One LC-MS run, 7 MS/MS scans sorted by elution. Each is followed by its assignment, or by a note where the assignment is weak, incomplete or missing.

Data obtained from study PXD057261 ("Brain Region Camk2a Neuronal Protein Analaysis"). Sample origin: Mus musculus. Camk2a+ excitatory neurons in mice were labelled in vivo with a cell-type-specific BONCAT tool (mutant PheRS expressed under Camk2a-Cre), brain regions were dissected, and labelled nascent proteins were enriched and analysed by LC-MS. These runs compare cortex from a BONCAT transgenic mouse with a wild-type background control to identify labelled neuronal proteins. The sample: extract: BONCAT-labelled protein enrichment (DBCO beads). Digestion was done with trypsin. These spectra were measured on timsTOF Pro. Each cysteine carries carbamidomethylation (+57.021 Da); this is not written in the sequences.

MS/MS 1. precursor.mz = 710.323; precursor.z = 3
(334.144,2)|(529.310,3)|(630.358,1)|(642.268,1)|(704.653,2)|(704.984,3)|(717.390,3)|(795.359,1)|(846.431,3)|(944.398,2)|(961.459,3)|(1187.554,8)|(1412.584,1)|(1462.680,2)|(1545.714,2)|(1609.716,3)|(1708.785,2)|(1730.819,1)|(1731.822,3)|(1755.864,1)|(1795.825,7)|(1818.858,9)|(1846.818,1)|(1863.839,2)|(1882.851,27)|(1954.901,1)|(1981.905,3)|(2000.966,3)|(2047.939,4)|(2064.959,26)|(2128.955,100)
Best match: FPEPPINEDEDEDVKAER (toss-up, 60%)
Labelled peaks:
717.390 → y6
846.431 → y7
961.459 → y8
1981.905 → y17
1412.584 → b12
704.653 → precursor-17^3
2128.955 → precursor
704.984 → precursor-17^3 M+1

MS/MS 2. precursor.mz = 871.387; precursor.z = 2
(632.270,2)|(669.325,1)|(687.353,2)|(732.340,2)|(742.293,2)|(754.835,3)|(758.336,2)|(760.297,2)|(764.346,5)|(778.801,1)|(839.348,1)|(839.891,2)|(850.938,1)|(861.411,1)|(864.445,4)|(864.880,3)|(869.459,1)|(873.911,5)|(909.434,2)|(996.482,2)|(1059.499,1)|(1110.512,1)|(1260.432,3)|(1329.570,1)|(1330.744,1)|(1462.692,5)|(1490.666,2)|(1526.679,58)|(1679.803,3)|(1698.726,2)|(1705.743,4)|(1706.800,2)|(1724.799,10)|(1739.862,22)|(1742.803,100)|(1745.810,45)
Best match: SQPTAM[Oxidation]NSIM[Oxidation]ETGNTK (very likely, 90%)
Mods: oxidation on M6 and oxidation on M10; Elemental formula: C68H116N20O29S2; Matched intensity: 23%; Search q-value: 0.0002
Labelled peaks:
909.434 → y8
1110.512 → y10
1526.679 → y14
632.270 → b6
1462.692 → y14-64
754.835 → y14-18^2

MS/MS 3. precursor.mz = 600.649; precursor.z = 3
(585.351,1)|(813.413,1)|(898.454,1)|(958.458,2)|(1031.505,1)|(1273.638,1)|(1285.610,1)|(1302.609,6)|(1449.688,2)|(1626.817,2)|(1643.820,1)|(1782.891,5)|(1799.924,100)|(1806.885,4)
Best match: RLQEIEELEREAER (very likely, 90%)
Mods: none; Elemental formula: C74H126N24O28; Matched intensity: 84%; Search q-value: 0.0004
Labelled peaks:
1031.505 → y8
1273.638 → y10
1643.820 → y13
898.454 → b7
813.413 → b13^2
1626.817 → y13-17
1799.924 → precursor

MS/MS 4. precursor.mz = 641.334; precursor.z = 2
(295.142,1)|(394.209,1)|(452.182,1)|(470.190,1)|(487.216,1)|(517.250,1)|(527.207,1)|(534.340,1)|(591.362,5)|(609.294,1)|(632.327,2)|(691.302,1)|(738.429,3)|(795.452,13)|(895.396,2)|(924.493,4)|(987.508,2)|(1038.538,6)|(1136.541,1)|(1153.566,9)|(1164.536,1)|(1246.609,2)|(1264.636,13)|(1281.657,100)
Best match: KDNEGFGFVLR (near certain, 99%)
Mods: none; Elemental formula: C58H88N16O17; Matched intensity: 86%; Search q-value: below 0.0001
Labelled peaks:
534.340 → y4
591.362 → y5
738.429 → y6
795.452 → y7
924.493 → y8
1038.538 → y9
1153.566 → y10
487.216 → b4
691.302 → b6
895.396 → b8
1136.541 → y10-17
470.190 → b4-17
527.207 → b5-17
632.327 → precursor-18^2
1281.657 → precursor

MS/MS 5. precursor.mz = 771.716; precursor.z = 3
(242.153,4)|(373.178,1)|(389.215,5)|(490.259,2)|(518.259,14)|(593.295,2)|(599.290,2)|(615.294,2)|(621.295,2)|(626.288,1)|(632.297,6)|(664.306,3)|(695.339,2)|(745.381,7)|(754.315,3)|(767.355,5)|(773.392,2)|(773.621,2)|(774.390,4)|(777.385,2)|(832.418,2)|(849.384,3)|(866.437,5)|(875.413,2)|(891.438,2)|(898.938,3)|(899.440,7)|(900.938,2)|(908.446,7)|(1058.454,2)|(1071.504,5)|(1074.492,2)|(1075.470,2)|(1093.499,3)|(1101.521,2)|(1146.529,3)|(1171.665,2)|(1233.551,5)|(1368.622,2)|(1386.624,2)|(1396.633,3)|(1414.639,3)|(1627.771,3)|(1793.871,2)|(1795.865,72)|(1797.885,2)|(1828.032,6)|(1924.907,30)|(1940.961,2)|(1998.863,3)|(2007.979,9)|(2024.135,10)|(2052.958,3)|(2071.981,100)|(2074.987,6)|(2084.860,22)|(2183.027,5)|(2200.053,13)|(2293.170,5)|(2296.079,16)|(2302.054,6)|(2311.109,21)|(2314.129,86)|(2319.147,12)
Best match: LQFEPAGRPESPGDYYLM[Oxidation]VK (very likely, 90%)
Mods: oxidation on M18; Elemental formula: C105H157N25O32S; Matched intensity: 47%; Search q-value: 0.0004
Labelled peaks:
832.418 → y6
1101.521 → y9
1414.639 → y12
1627.771 → y14
1795.865 → y16
1924.907 → y17
2071.981 → y18
2200.053 → y19
242.153 → b2
389.215 → b3
518.259 → b4
1396.633 → y12-18
2007.979 → y18-64
2183.027 → y19-17
490.259 → b9-17^2

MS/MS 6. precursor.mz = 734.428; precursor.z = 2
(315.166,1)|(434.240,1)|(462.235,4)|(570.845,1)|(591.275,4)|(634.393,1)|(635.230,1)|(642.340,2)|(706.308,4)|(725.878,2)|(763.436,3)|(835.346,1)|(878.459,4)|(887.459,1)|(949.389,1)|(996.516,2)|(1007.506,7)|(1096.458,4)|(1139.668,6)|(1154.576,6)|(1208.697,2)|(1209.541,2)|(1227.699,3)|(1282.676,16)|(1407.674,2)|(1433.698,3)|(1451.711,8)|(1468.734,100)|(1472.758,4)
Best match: LQSPQAVLQLGVSK (toss-up, 60%)
Labelled peaks:
1139.668 → y11
1208.697 → y12-18

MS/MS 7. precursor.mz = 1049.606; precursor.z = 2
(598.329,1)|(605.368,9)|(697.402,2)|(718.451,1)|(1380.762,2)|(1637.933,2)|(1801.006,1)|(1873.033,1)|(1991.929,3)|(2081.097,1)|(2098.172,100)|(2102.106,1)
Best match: LLAYHVSAQNLVAIPVYVK (very likely, 90%)
Mods: none; Elemental formula: C100H160N24O25; Matched intensity: 15%; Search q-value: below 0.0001
Labelled peaks:
605.368 → y5
718.451 → y6
1637.933 → y15
1801.006 → y16
598.329 → b5
697.402 → b6
1380.762 → b13